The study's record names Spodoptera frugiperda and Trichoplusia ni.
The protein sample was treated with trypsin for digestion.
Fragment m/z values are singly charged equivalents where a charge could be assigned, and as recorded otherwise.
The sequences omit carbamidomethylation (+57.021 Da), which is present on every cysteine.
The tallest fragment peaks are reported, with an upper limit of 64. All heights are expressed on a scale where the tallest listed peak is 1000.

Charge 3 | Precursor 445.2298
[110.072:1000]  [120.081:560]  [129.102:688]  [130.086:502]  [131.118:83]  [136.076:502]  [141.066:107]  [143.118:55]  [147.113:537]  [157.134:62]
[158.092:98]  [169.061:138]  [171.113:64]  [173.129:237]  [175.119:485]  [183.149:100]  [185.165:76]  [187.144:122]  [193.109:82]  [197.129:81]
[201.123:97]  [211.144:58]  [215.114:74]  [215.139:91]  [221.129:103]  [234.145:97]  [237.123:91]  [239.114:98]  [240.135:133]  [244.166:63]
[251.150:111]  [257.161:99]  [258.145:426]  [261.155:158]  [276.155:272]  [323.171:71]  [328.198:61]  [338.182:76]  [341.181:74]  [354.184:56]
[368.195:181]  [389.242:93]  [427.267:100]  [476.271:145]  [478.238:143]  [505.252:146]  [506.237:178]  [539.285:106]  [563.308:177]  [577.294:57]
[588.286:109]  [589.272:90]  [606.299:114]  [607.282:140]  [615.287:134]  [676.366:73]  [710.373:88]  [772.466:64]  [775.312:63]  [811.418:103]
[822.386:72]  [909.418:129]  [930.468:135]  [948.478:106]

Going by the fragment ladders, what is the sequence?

The neutral mass calculated from the precursor m/z 445.2298 and charge 3+ is 1332.668 Da.

y ladder, starting at 19.018 for water plus a proton, read from the C-terminus:
y1 147.113: +128.095 = K
y2 276.155: +129.042 = E
y3 389.242: +113.087 = L/I
y4 476.271: +87.029 = S
y5 563.308: +87.037 = S
y6 710.373: +147.065 = F
y7 811.418: +101.045 = T
y8 948.478: +137.060 = H
Beyond the last y ion, up to the whole peptide (MH+): 385.20 = a gap of unknown composition

Together the steps give <385.20>HTFSSLEK, with each open stretch written as its mass. Read L as L or I.

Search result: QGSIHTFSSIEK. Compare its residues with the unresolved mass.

385.20 = QGSI (calculated 385.196)
Its calculated mass is 1332.667 Da, and the precursor gives 1332.668.

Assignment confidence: 0.99
Peak labels: 110.072 is H immonium, 120.081 is F immonium, 129.102 is y(1)-H2O, 130.086 is y(1)-NH3, 147.113 is y(1), 158.092 is a(2), 169.061 is b(2)-NH3, 173.129 is int. SI-CO, 201.123 is int. SI, 239.114 is int. HT, 251.150 is int. IH, 258.145 is y(2)-H2O, 276.155 is y(2), 338.182 is int. SIH, 368.195 is b(4)-H2O, 389.242 is y(3), 476.271 is y(4), 505.252 is b(5)-H2O, 506.237 is b(5)-NH3, 563.308 is y(5), 606.299 is b(6)-H2O, 607.282 is b(6)-NH3, 710.373 is y(6), 811.418 is y(7), 930.468 is y(8)-H2O, 948.478 is y(8)